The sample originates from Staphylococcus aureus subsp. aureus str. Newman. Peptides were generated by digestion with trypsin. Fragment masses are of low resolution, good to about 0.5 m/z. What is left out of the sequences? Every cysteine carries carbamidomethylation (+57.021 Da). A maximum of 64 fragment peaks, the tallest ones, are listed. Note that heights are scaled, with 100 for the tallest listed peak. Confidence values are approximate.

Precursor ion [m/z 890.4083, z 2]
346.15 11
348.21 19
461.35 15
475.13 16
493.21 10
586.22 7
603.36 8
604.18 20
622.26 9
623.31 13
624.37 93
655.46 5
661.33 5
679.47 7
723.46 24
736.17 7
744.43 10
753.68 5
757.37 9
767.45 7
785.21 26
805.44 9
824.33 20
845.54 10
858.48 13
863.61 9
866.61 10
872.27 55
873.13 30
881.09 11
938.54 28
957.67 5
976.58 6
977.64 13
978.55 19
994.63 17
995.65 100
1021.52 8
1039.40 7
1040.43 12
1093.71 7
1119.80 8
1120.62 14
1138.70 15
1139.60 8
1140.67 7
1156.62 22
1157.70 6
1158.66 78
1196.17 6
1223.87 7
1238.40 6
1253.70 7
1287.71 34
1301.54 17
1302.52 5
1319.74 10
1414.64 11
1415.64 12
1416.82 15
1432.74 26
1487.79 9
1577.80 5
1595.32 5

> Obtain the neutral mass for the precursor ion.
In daltons, 1778.802, from (m/z − 1.00728) × 2.

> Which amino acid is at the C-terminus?
Arginine, written R.

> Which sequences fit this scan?
EYAEEYGNTVYIYR(+10) - 99%

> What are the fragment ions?
995.65  y8+
624.37  y4+
1158.66  y9+
1287.71  y10+
938.54  y7+
1432.74  b12+
723.46  y5+
1156.62  b10+
824.33  b7-H2O+
604.18  b5-H2O+
348.21  y2+
978.55  y8-NH3+
1301.54  b11-H2O+
475.13  b4-H2O+
1416.82  y11+
461.35  y3+
977.64  y8-H2O+
1040.43  b9-NH3+
1415.64  b12-NH3+
346.15  b3-H2O+
1414.64  b12-H2O+
493.21  b4+
1319.74  b11+
744.43  y12++
1487.79  y12+
757.37  a6+
622.26  b5+
1039.40  b9-H2O+
767.45  b6-H2O+
1157.70  b10+ isotope
1577.80  b13-H2O+

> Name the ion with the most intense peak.
At m/z 995.65: y8+, corresponding to the last 8 residues (GNTVYIYR), charge 1+.

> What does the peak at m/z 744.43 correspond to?
The signal at m/z 744.43 corresponds to y12++, namely the last 12 residues (AEEYGNTVYIYR), charge 2+.

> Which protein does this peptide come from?
Capsular polysaccharide synthesis enzyme CapF (capF, A0A0H3KDF0), residues 116 to 129.

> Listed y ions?
y2, y3, y4, y5, y7, y8, y9, y10, y11 and y12.